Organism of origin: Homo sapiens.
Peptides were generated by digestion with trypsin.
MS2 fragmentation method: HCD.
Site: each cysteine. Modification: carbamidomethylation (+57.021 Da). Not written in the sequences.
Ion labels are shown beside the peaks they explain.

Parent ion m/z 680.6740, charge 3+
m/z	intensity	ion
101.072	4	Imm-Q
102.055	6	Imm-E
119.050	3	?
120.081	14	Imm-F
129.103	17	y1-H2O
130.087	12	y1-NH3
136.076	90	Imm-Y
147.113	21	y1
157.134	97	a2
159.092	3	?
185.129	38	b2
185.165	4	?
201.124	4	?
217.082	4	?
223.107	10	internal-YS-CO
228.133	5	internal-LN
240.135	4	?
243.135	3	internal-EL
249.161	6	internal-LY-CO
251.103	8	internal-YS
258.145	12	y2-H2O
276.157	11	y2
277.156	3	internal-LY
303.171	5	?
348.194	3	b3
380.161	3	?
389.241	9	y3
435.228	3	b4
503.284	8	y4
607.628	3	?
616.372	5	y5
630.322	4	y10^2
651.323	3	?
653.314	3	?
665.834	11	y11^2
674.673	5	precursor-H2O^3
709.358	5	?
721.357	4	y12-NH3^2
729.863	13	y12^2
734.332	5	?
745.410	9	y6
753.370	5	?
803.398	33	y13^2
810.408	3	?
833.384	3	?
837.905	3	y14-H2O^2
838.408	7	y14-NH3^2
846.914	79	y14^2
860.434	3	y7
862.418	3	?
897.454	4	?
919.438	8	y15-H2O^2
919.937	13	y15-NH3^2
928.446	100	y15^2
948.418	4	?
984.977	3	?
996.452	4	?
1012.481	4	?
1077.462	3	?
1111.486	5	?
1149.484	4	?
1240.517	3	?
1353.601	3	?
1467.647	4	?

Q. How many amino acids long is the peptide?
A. 17 residues in total.

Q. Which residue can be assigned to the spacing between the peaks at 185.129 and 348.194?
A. Subtraction gives 163.065, which matches the residue mass of tyrosine (Y) (163.063).

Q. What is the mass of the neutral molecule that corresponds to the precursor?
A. 2039.000 Da, i.e. (m/z − 1.00728) × 3.

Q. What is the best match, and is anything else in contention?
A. {"ALYSFQARQDDELNLEK": "confident"}

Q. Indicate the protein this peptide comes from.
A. Nostrin (NOSTRIN, Q8IVI9), residues 445 to 461.

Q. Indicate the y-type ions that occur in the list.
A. y1, y2, y3, y4, y5, y6, y7, y10, y11, y12, y13, y14 and y15.